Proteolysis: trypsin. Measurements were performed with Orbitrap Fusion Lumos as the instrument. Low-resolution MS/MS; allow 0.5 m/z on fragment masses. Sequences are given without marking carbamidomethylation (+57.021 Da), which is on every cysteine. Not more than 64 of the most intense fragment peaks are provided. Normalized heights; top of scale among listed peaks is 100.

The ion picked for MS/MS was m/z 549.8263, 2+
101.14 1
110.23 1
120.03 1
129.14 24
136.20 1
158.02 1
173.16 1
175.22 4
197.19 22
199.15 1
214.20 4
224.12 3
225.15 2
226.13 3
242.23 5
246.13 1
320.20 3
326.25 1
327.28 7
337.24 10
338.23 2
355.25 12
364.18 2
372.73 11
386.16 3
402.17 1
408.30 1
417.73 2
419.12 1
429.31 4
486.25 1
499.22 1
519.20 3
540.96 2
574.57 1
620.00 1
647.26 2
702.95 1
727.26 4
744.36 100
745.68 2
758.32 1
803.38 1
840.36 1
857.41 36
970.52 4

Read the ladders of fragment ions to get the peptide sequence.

The 2+ precursor at m/z 549.8263 corresponds to a neutral mass of 1097.638 Da.

Stepping through the y ions from the C-terminus, beginning from water plus a proton (19.018):
y1 175.22: +156.20 = R
y2 246.13: +70.91 = A
y4 519.20: +273.07 = possibly C(+57.02) + L/I, or S + W (order not shown)
y5 647.26: +128.06 = K/Q
y6 744.36: +97.10 = P
y7 857.41: +113.05 = L/I
y8 970.52: +113.11 = L/I
Last y ion to MH+: 128.13 = K/Q

b series read N-terminus first; origin at a proton (1.007):
b2 242.23: +241.22 = possibly K/Q + L/I (order not shown)
b3 355.25: +113.02 = L/I

The steps fix (K/Q)LLP(K/Q)<gap 273.07>AR, where a mass stands for residues that they leave open. Read L as L or I.

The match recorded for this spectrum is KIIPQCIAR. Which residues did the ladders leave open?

C[+57.0215]I accounts for the 273.07 gap (calc. 273.115).
Total: 1097.638 Da calculated, 1097.638 Da from the precursor.

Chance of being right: 99%
What each peak is: 175.22: y1 +R; 246.13: y2 +A; 519.20: y4 +CI; 647.26: y5 +Q; 744.36: y6 +P; 372.73: y6^2; 857.41: y7 +I; 429.31: y7^2; 970.52: y8 +I; 242.23: b2 +KI; 355.25: b3 +I; 727.26: y6-NH3; 224.12: b2-H2O; 337.24: b3-H2O; 214.20: a2; 327.28: a3; 540.96: p-H2O^2